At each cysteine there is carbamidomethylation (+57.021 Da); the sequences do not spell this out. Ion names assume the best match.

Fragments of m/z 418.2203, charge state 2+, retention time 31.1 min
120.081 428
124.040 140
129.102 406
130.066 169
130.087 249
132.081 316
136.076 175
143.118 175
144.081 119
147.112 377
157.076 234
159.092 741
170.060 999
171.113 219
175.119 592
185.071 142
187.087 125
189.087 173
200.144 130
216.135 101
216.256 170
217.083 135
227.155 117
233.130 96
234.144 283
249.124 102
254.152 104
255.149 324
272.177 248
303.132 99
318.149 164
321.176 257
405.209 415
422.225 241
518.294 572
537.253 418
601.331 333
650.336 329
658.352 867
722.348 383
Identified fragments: 143.12 a2, 171.11 b2, 175.12 y1, 254.15 b3-64, 318.15 b3, 405.21 y3, 518.29 y4, 601.33 y5-64, 658.35 y6-64, 722.35 y6
Peptide: LGM(+15.99)LTER
Estimated confidence: confident
Mods: oxidation on M3; Chemical formula: C34H62N10O12S; Matched intensity: 33%; From protein: MIF4G domain-containing protein (KXV57_001192, A0A9P8NMX2); Protein positions: 1259-1265; Order taken from the database: T5-E6

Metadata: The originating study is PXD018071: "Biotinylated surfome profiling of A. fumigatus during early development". The biological source of the sample is Aspergillus fumigatus CEA10. Conditions of this sample: strain: CEA10; extract: SDS buffer extract. Enzyme used for proteolysis: trypsin. The peptides were measured on Q Exactive HF.